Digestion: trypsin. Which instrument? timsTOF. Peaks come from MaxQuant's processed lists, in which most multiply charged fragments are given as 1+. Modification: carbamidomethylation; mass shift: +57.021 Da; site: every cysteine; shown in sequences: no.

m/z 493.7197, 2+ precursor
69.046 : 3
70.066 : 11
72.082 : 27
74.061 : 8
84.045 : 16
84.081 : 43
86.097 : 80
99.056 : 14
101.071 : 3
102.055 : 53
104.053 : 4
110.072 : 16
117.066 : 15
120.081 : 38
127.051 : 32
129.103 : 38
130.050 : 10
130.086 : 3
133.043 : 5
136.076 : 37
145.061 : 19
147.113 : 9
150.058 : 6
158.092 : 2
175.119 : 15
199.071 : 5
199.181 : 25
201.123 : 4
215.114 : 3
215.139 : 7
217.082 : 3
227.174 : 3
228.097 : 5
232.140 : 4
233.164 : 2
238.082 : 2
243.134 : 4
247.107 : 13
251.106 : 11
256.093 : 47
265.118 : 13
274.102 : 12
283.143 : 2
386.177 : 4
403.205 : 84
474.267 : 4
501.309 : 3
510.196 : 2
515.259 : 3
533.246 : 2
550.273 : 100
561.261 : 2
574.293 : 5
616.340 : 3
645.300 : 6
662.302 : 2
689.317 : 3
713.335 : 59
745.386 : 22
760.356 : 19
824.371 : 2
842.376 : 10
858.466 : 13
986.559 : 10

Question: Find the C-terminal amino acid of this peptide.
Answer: Arginine (R)

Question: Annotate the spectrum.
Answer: 175.119 (y1) | 232.140 (y2) | 403.205 (y4) | 550.273 (y5) | 713.335 (y6) | 842.376 (y7) | 145.061 (b2) | 274.102 (b3) | 158.092 (y1-NH3) | 215.114 (y2-NH3) | 386.177 (y4-NH3) | 533.246 (y5-NH3) | 824.371 (y7-H2O) | 127.051 (b2-H2O) | 256.093 (b3-H2O) | 117.066 (a2) | 199.071 (internal SE-H2O) | 217.082 (internal SE) | 84.045 (Imm-E-H2O) | 102.055 (Imm-E) | 120.081 (Imm-F) | 136.076 (Imm-Y)

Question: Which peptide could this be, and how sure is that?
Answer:
  GSEYFGNGR: near certain, 99%